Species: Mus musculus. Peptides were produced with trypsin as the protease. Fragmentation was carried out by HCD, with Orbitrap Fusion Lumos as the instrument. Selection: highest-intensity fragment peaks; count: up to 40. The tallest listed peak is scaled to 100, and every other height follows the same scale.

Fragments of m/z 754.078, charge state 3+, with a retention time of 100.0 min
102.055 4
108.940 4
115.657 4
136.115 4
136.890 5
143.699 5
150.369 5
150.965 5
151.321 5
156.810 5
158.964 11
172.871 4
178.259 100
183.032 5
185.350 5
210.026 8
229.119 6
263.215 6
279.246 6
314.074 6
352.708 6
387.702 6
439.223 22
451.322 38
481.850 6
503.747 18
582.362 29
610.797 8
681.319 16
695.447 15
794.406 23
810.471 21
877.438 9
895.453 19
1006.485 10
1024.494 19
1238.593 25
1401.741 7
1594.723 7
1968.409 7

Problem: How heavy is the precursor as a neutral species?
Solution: The expression (m/z − 1.00728) × 3 evaluates to 2259.212 Da.

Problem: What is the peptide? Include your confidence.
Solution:
* [TMTpro]-C[Carbamidomethyl]DTLTEVDLVDLMK[TMTpro], probability 99%

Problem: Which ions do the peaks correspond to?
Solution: {"immonium E": 102.055, "EV internal": 229.119, "y1+": 451.322, "y2+": 582.362, "b3+": 681.319, "y3+": 695.447, "b4+": 794.406, "y4+": 810.471, "b5-H2O+": 877.438, "b5+": 895.453, "b6-H2O+": 1006.485, "b6+": 1024.494, "b8+": 1238.593}

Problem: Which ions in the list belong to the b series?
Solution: b3, b4, b5, b6 and b8.

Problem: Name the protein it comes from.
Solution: Carbonyl reductase [NADPH] 3 (Cbr3, Q8K354), residues 160 to 173.